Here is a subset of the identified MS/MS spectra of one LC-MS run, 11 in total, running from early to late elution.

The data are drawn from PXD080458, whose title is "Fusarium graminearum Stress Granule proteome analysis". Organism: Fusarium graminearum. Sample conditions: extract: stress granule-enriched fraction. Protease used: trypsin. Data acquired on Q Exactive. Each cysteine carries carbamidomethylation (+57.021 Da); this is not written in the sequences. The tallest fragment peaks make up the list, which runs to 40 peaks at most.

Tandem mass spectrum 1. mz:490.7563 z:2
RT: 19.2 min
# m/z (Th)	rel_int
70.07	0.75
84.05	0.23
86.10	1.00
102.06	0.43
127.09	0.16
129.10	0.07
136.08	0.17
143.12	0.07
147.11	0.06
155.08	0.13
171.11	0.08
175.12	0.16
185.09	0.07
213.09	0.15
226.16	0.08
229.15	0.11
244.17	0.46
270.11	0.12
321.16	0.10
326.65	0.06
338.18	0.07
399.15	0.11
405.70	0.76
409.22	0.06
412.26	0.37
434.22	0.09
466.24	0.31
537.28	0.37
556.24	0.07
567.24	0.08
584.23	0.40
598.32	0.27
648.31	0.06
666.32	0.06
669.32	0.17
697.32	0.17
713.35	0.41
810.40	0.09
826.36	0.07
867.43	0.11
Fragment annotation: Imm-P = 70.07 | Imm-E-18 = 84.05 | Imm-L/I = 86.10 | Imm-E = 102.06 | GP-28 internal = 127.09 | y1-18 = 129.10 | a2 = 143.12 | y1 = 147.11 | GP internal = 155.08 | b2 = 171.11 | PD-28 internal = 185.09 | PD internal = 213.09 | y2-18 = 226.16 | y2 = 244.17 | GPD internal = 270.11 | PDGE internal = 399.15 | y8^2 = 405.70 | y4 = 412.26 | y9^2 = 434.22 | PDGEPA internal = 567.24 | y6 = 598.32 | y7 = 713.35 | y8 = 810.40 | y9 = 867.43
Putative peptide: LGPDGEPAPK (near certain)

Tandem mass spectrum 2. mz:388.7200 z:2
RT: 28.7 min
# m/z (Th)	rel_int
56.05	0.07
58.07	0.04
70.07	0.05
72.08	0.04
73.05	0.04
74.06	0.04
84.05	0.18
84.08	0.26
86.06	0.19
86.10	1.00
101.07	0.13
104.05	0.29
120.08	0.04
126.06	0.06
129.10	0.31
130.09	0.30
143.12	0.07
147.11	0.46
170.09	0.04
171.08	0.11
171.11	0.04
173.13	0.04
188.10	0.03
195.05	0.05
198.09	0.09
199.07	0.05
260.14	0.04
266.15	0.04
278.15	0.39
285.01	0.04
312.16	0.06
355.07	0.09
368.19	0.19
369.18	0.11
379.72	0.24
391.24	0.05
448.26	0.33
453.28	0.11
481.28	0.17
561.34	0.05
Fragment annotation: Imm-Q-17 = 84.05 | Imm-K-17 = 84.08 | Imm-L/I = 86.10 | a1 = 101.07 | Imm-M = 104.05 | y1-18 = 129.10 | y1-17 = 130.09 | LG-28 internal = 143.12 | y1 = 147.11 | LG internal = 171.11 | a2 = 188.10 | b2-18 = 198.09 | b2-17 = 199.07 | y2-18 = 260.14 | y2 = 278.15 | b3-17 = 312.16 | b4-18 = 368.19 | b4-17 = 369.18 | prec-18^2 = 379.72 | y3 = 391.24 | y4 = 448.26 | b5-18 = 481.28 | y5 = 561.34
Putative peptide: QSLGIMK (near certain)

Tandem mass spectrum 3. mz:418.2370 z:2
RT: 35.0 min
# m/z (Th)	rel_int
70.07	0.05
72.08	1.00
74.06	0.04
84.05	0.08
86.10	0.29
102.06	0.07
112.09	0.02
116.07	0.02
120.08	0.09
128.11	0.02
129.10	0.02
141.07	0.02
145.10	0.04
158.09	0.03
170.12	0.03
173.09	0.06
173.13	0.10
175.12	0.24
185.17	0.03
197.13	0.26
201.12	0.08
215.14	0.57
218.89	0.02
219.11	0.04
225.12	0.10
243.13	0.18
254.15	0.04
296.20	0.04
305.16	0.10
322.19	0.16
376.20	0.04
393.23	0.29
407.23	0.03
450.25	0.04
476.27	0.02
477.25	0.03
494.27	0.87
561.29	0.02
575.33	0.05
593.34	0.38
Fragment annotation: Imm-V = 72.08 | Imm-T = 74.06 | Imm-E-18 = 84.05 | Imm-L/I = 86.10 | a1 = 102.06 | Imm-R-17 = 112.09 | Imm-F = 120.08 | TA-28 internal = 145.10 | y1-17 = 158.09 | TA internal = 173.09 | VT-28 internal = 173.13 | y1 = 175.12 | VT internal = 201.12 | a2 = 215.14 | AF internal = 219.11 | b2-18 = 225.12 | b2 = 243.13 | y2-17 = 305.16 | y2 = 322.19 | y3-17 = 376.20 | y3 = 393.23 | y4-18 = 476.27 | y4-17 = 477.25 | y4 = 494.27 | y5-18 = 575.33 | y5 = 593.34
Putative peptide: ELVTAFR (near certain)

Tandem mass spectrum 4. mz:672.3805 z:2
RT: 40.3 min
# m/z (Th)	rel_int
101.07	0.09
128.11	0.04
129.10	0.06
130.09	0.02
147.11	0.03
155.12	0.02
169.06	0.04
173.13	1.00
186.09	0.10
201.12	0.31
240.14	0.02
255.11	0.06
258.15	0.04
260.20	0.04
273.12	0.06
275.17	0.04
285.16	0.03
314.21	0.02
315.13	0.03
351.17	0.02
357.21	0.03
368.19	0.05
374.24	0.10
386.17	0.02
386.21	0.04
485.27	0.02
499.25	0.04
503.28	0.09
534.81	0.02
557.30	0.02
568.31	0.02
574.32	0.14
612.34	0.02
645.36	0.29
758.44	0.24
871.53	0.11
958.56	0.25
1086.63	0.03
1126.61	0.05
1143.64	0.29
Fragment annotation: Imm-Q = 101.07 | y1-18 = 129.10 | y1-17 = 130.09 | y1 = 147.11 | a2 = 173.13 | GQ internal = 186.09 | b2 = 201.12 | b3-18 = 240.14 | GQS-18 internal = 255.11 | b3 = 258.15 | y2 = 260.20 | GQS internal = 273.12 | VGQ internal = 285.16 | SLI internal = 314.21 | AEN internal = 315.13 | y3-17 = 357.21 | b4-18 = 368.19 | y3 = 374.24 | AAEN internal = 386.17 | y4-18 = 485.27 | y4 = 503.28 | y10-18^2 = 534.81 | y5-17 = 557.30 | b6-18 = 568.31 | y5 = 574.32 | y6 = 645.36 | y7 = 758.44 | y8 = 871.53 | y9 = 958.56 | y10 = 1086.63 | y11-17 = 1126.61 | y11 = 1143.64
Putative peptide: TVGQSLIAAENLK (near certain)

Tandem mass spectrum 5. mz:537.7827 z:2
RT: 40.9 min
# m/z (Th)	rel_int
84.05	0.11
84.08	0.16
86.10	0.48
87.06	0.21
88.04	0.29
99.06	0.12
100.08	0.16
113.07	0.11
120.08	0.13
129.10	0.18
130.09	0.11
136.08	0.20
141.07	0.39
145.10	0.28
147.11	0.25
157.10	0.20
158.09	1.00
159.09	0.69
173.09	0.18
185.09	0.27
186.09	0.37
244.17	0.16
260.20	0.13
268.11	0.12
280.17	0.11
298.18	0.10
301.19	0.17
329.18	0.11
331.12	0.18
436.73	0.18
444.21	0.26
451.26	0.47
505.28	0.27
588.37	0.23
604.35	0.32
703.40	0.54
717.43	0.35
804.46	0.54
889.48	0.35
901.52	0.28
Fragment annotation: Imm-K-17 = 84.08 | Imm-L/I = 86.10 | a1 = 87.06 | Imm-D = 88.04 | y1-18 = 129.10 | y1-17 = 130.09 | y1 = 147.11 | a2 = 158.09 | Imm-W = 159.09 | b2 = 186.09 | y4^2 = 244.17 | y2 = 260.20 | TNL internal = 329.18 | DTN internal = 331.12 | y7-17^2 = 436.73 | DTNL internal = 444.21 | y5 = 588.37 | y6 = 703.40 | y7 = 889.48
Putative peptide: NAWDTNLIK (near certain)
Probably mixed in: ATPSLVGFGPK (2+, m/z 537.30): b2 = 173.09 | y3 = 301.19 | y5 = 505.28 | y6 = 604.35 | y7 = 717.43 | y8 = 804.46 | y9 = 901.52

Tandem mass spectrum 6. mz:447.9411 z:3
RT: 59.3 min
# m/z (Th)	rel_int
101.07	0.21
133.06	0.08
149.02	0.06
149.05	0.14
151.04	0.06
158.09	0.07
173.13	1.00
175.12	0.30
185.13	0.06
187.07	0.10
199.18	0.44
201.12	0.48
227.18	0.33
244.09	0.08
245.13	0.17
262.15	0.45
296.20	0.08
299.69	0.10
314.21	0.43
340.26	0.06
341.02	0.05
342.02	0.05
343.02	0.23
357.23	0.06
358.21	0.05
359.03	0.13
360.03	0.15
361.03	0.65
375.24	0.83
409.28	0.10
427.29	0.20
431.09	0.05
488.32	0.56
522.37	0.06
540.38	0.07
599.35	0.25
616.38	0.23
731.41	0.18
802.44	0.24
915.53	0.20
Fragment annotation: Imm-Q = 101.07 | y1-17 = 158.09 | a2 = 173.13 | y1 = 175.12 | LA internal = 185.13 | AD internal = 187.07 | LL-28 internal = 199.18 | b2 = 201.12 | LL internal = 227.18 | DQ internal = 244.09 | y2-17 = 245.13 | y2 = 262.15 | b3-18 = 296.20 | y5-18^2 = 299.69 | b3 = 314.21 | LLL internal = 340.26 | y3-18 = 357.23 | y3-17 = 358.21 | y3 = 375.24 | b4-18 = 409.28 | b4 = 427.29 | y4 = 488.32 | b5-18 = 522.37 | b5 = 540.38 | y5-17 = 599.35 | y5 = 616.38 | y6 = 731.41 | y7 = 802.44 | y8 = 915.53
Putative peptide: TVLLLADQLISR (near certain)

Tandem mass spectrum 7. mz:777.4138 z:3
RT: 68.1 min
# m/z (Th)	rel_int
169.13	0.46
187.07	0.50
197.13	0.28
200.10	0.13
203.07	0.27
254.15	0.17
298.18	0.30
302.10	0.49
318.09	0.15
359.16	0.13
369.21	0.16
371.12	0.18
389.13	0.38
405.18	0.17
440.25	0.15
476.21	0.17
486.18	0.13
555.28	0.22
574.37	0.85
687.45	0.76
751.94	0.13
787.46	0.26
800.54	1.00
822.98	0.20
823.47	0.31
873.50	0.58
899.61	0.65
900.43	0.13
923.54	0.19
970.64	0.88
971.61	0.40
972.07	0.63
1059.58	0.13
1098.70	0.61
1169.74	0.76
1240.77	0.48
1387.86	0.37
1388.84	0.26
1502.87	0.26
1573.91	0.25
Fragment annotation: PV-28 internal = 169.13 | b2 = 187.07 | PV internal = 197.13 | AQ internal = 200.10 | DS internal = 203.07 | PVT internal = 298.18 | b3 = 302.10 | DDS internal = 318.09 | TAAD internal = 359.16 | PVTA internal = 369.21 | b4-18 = 371.12 | b4 = 389.13 | AADF internal = 405.18 | PVTAA internal = 440.25 | b5 = 486.18 | PVTAAD internal = 555.28 | y5 = 574.37 | y6 = 687.45 | y14^2 = 751.94 | y15^2 = 787.46 | y7 = 800.54 | y16^2 = 822.98 | y17^2 = 873.50 | y8 = 899.61 | y9 = 970.64 | y10 = 1098.70 | y11 = 1169.74 | y12 = 1240.77 | y13 = 1387.86 | y14 = 1502.87 | y15 = 1573.91
Putative peptide: ADDSPVTAADFAAQAVLISALRK (near certain)

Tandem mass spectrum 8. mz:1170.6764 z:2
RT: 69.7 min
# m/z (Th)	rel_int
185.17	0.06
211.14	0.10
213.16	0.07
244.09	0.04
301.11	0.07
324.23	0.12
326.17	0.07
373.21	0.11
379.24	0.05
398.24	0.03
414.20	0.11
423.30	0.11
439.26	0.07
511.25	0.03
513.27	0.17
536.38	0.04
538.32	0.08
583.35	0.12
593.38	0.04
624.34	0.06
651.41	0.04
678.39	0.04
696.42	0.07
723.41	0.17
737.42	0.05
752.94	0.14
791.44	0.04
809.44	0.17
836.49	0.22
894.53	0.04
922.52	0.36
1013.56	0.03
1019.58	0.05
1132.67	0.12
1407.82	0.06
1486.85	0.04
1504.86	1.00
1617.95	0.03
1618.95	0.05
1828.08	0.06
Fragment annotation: a2 = 185.17 | PL internal = 211.14 | b2 = 213.16 | QD internal = 244.09 | GQD internal = 301.11 | PLI internal = 324.23 | DPL internal = 326.17 | y3 = 373.21 | IPPA internal = 379.24 | b4 = 398.24 | LGQD internal = 414.20 | DPLI internal = 439.26 | b5 = 513.27 | y5 = 583.35 | y6 = 696.42 | b7 = 723.41 | y14^2 = 752.94 | b8 = 836.49 | y9 = 1013.56 | y13 = 1407.82 | y14-18 = 1486.85 | y14 = 1504.86 | y15 = 1617.95 | y15 isotope = 1618.95 | y17 = 1828.08
Putative peptide: VLGQDPLIPPALLTSEIPLPEK (very likely)

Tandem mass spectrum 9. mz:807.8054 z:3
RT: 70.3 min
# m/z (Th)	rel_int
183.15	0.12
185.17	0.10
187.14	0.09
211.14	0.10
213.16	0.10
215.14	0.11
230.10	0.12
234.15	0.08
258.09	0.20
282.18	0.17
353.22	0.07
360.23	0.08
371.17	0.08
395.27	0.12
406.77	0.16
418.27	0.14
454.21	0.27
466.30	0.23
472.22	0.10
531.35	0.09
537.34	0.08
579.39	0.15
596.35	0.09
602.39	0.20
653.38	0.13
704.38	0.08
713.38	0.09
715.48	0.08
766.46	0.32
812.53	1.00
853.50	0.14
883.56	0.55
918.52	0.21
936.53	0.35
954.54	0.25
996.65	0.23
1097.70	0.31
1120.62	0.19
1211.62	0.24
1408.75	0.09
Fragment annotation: PI-28 internal = 183.15 | a2 = 185.17 | IT-28 internal = 187.14 | PI internal = 211.14 | b2 = 213.16 | IT internal = 215.14 | PC-28 internal = 230.10 | y2 = 234.15 | PC internal = 258.09 | LAP internal = 282.18 | APIA internal = 353.22 | b3 = 360.23 | PCI internal = 371.17 | LAPI internal = 395.27 | y8^2 = 406.77 | y4 = 418.27 | PIALA internal = 466.30 | TPCI internal = 472.22 | y5 = 531.35 | PIALAL internal = 579.39 | b5 = 596.35 | y6 = 602.39 | b6 = 653.38 | b13-18^2 = 704.38 | b13^2 = 713.38 | y7 = 715.48 | b7 = 766.46 | y8 = 812.53 | b8 = 853.50 | y9 = 883.56 | b9-18 = 936.53 | b9 = 954.54 | y10 = 996.65 | y11 = 1097.70
Putative peptide: VLFVHGISTPCITLAPIALALSK (near certain)

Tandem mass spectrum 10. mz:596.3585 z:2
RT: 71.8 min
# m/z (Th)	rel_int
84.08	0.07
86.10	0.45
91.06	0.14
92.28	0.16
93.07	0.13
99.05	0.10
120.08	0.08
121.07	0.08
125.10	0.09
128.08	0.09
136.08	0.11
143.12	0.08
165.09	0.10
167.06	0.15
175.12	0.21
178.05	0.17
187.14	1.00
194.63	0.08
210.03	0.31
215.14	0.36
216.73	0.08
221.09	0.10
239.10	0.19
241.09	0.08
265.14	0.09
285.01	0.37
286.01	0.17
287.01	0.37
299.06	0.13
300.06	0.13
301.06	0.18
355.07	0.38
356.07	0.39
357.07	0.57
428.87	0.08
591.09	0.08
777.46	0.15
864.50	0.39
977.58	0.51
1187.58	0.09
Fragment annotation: Imm-L/I = 86.10 | Imm-F = 120.08 | y1 = 175.12 | a2 = 187.14 | b2 = 215.14 | y7 = 777.46 | y8 = 864.50 | y9 = 977.58
Putative peptide: TILSSFIAALR (very likely)

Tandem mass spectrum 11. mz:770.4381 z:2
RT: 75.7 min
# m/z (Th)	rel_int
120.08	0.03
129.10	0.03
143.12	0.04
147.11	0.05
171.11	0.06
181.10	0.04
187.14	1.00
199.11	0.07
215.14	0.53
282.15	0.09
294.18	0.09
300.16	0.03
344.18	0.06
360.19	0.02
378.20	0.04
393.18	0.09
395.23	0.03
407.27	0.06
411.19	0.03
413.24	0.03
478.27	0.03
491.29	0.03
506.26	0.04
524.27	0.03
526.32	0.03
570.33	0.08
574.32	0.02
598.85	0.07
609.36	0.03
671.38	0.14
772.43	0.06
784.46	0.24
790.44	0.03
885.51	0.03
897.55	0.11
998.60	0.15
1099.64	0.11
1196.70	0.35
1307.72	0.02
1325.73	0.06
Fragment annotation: Imm-F = 120.08 | y1-18 = 129.10 | y1 = 147.11 | PT-28 internal = 171.11 | PT-18 internal = 181.10 | a2 = 187.14 | PT internal = 199.11 | b2 = 215.14 | PTT-18 internal = 282.15 | y2 = 294.18 | PTT internal = 300.16 | b3 = 344.18 | LTY-18 internal = 360.19 | LTY internal = 378.20 | y3 = 407.27 | PTTI internal = 413.24 | y8-17^2 = 491.29 | b5-18 = 524.27 | PTTIL internal = 526.32 | y4 = 570.33 | y10^2 = 598.85 | y5 = 671.38 | y6 = 784.46 | y7 = 897.55 | y8 = 998.60 | y9 = 1099.64 | y10 = 1196.70 | y11-18 = 1307.72 | y11 = 1325.73
Putative peptide: TLEPTTILTYLFK (near certain)